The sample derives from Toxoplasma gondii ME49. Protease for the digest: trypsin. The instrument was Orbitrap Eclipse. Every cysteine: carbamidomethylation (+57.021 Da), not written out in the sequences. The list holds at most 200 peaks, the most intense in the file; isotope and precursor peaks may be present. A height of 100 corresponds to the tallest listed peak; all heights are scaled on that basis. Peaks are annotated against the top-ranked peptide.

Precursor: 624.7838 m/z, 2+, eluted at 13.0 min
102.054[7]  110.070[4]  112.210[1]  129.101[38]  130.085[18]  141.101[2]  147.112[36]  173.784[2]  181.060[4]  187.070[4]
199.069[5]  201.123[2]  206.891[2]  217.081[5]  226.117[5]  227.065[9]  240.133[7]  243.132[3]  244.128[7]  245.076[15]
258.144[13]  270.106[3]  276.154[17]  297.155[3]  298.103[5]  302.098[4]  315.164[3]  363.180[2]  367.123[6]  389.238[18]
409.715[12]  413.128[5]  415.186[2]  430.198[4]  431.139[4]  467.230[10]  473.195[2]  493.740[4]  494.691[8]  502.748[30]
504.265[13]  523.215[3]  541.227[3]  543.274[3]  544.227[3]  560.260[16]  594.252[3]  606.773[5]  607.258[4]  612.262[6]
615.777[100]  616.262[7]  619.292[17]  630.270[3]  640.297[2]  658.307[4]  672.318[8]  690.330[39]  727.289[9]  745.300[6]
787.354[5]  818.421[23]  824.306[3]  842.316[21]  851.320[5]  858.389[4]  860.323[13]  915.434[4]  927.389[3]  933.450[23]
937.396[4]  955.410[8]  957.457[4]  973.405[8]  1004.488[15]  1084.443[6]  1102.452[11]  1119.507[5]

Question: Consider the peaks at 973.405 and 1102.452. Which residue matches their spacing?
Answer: The residue mass of glutamate (E) is 129.043, which matches the gap of 129.047.

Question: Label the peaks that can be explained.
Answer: [(147.11, "y1 +K"), (276.15, "y2 +E"), (389.24, "y3 +L"), (504.27, "y4 +D"), (619.29, "y5 +D"), (690.33, "y6 +A"), (818.42, "y7 +K"), (409.72, "y7^2"), (933.45, "y8 +D"), (467.23, "y8^2"), (1004.49, "y9 +A"), (502.75, "y9^2"), (1119.51, "y10 +D"), (560.26, "y10^2"), (245.08, "b2 +ED"), (431.14, "b4 +AD"), (630.27, "b6 +KA"), (745.30, "b7 +D"), (860.32, "b8 +D"), (973.41, "b9 +L"), (1102.45, "b10 +E"), (129.10, "y1-18"), (130.09, "y1-17"), (258.14, "y2-18"), (672.32, "y6-18"), (915.43, "y8-18"), (493.74, "y9-18^2"), (227.07, "b2-18"), (298.10, "b3-18"), (413.13, "b4-18"), (541.23, "b5-18"), (612.26, "b6-18"), (727.29, "b7-18"), (842.32, "b8-18"), (1084.44, "b10-18"), (102.05, "a1"), (217.08, "a2"), (615.78, "precursor-18^2"), (616.26, "precursor-17^2"), (187.07, "int. DA"), (243.13, "int. LE"), (244.13, "int. DK"), (302.10, "int. DAD"), (315.16, "int. ADK")]

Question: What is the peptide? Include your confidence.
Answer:
#1 EDADKADDLEK | almost certain, 99%

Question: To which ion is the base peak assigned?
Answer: m/z 615.777, ion precursor-18^2, the whole peptide after loss of water.

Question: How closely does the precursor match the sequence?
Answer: The calculated m/z is 624.7831, so the error is +1.0 ppm.